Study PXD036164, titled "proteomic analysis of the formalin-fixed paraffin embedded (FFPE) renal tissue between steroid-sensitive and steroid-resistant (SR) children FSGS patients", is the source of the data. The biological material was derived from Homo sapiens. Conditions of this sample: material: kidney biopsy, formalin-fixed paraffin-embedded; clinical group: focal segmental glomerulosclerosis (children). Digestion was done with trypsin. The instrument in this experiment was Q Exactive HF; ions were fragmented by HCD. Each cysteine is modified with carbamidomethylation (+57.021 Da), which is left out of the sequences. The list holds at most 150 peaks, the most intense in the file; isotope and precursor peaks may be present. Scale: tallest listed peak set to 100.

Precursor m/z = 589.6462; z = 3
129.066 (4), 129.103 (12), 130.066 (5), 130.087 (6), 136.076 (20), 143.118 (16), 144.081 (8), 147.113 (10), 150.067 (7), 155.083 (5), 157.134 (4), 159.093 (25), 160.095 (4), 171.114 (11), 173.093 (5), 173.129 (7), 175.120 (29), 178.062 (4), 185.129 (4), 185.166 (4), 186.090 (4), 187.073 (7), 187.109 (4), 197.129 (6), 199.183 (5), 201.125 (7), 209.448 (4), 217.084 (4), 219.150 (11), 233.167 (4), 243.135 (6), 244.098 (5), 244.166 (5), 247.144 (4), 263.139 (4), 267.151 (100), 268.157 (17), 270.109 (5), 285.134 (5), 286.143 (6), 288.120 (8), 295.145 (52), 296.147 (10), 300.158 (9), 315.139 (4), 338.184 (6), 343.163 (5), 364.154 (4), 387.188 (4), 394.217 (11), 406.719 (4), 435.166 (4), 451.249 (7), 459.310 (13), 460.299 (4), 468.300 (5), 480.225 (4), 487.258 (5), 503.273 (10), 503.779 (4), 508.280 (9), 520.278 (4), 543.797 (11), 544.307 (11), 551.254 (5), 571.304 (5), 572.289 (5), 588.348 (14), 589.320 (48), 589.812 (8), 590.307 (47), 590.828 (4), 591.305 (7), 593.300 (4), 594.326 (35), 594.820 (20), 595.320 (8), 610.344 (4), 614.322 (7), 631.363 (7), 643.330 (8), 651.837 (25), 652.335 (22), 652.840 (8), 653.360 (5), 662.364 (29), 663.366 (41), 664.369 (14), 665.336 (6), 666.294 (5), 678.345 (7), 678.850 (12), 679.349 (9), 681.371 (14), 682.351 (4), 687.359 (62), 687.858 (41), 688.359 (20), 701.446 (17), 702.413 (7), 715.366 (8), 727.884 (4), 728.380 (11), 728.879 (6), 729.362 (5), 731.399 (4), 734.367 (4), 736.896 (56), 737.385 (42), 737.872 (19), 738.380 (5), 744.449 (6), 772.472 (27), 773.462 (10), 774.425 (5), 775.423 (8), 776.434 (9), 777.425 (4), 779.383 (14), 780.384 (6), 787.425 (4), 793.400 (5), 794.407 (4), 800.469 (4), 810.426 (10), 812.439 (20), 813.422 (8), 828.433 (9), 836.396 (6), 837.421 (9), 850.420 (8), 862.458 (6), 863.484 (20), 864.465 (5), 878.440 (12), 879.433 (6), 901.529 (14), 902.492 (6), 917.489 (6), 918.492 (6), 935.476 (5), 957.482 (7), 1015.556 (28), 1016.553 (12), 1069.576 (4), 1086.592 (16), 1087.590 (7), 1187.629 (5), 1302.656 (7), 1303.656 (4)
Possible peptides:
1. FFVADTANEALEAAK(+14.02)R (85%)
Modified residues: methylation on K15
Elemental formula: C79H123N21O25
Calculated mass: 1765.8999 Da
Mass error: +9.5 ppm
Share of listed intensity explained: 47%
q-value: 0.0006
Residues whose order the peaks leave open: N8-E9, A10-E12, A13-K15
Assignments:
143.118	internal VA-CO
155.083	internal TA-H2O
157.134	internal AL-CO
171.114	internal VA
173.093	internal TA
175.120	y1
185.129	internal AL
187.073	internal AD
217.084	internal DT
219.150	internal FV-CO
243.135	internal LE
247.144	internal FV
267.151	a2
268.157	a2 iso1
270.109	internal ADT-H2O
286.143	internal VAD
288.120	internal ADT
295.145	b2
296.147	b2 iso1
387.188	internal VADT
394.217	b3
459.310	y4
508.280	y9++
543.797	y10++
594.326	y11++
643.330	y12-NH3++
651.837	y12++
652.335	y12++ iso1
652.840	y12++ iso2
678.345	y13-H2O++
678.850	y13-NH3++
679.349	y13-NH3++ iso1
687.359	y13++
687.858	y13++ iso1
688.359	y13++ iso2
727.884	y14-H2O++
728.380	y14-NH3++
728.879	y14-NH3++ iso1
736.896	y14++
772.472	y7
810.426	y15++
1015.556	y9
1016.553	y9 iso1
1069.576	y10-NH3
1086.592	y10
1087.590	y10 iso1
1187.629	y11
1302.656	y12
1303.656	y12 iso1